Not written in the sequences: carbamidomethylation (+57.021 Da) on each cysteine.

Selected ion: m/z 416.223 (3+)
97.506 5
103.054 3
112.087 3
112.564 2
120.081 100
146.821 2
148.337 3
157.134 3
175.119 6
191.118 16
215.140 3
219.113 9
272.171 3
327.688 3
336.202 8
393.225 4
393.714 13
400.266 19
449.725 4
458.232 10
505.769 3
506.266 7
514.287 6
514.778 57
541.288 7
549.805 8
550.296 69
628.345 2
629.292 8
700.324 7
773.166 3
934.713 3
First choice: FALEN[Deamidated]RDKPR
Chance of being right: 99%
Modified residues: deamidation on N5
Chemical formula: C54H87N17O17
Explained intensity: 84%
Bonds covered: 8 of 9
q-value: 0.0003
Interpreted peaks: 112.087 is imm R-NH3; 120.081 is imm F; 175.119 is y1; 191.118 is a2; 219.113 is b2; 272.171 is y2; 327.688 is y5-NH3^2+; 336.202 is y5^2+; 393.714 is y6^2+; 400.266 is y3; 449.725 is y7-NH3^2+; 458.232 is y7^2+; 505.769 is y8-H2O^2+; 506.266 is y8-NH3^2+; 514.778 is y8^2+; 541.288 is y9-H2O^2+; 550.296 is y9^2+

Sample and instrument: The study's record names Leishmania tarentolae and Trypanosoma cruzi cruzi. Protein cleavage by trypsin. MS used: Q Exactive.